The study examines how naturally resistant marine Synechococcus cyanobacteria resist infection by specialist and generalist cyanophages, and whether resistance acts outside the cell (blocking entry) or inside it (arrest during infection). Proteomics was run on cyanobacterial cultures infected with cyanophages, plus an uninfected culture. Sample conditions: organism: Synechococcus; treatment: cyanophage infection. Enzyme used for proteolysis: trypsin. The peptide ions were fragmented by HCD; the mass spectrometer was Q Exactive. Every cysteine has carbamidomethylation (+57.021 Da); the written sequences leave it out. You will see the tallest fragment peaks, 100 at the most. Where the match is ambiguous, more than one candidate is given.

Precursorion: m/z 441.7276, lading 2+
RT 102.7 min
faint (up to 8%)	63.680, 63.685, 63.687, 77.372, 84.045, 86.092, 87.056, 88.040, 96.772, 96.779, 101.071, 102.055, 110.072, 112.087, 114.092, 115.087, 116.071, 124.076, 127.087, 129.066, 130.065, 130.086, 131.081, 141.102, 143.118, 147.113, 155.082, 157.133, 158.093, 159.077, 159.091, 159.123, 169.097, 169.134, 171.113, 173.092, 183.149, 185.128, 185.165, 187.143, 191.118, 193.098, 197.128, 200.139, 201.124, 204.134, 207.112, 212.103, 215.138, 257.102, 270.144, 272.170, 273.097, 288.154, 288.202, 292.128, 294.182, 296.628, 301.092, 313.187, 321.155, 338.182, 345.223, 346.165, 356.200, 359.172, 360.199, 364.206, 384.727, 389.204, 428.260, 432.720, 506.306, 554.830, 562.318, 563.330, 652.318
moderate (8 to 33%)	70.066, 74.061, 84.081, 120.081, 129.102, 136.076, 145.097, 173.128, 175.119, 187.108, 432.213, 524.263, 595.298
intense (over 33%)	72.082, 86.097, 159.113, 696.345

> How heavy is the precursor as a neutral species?
It is 881.441 Da, since (m/z − 1.00728) × 2 gives that value.

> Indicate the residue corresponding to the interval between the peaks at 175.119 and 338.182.
Delta = 163.063; match: tyrosine (Y) (residue mass 163.063).

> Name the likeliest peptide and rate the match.
#1 SVTAWYR 0.98

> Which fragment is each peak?
imm(V) (72.082), imm(T) (74.061), imm(R-17) (112.087), imm(Y) (136.076), int. TA-28 (145.097), int. TA-18 (155.082), y1-17 (158.093), imm(W) (159.091), a2 (159.113), b2-18 (169.097), int. TA (173.092), int. VT-28 (173.128), y1 (175.119), b2 (187.108), int. VT (201.124), b3-18 (270.144), b3 (288.154), y2-17 (321.155), y2 (338.182), int. TAW (359.172), y6-18^2+ (389.204), prec-18^2+ (432.720), y3 (524.263), y4 (595.298), y5 (696.345)

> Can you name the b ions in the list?
b2 and b3.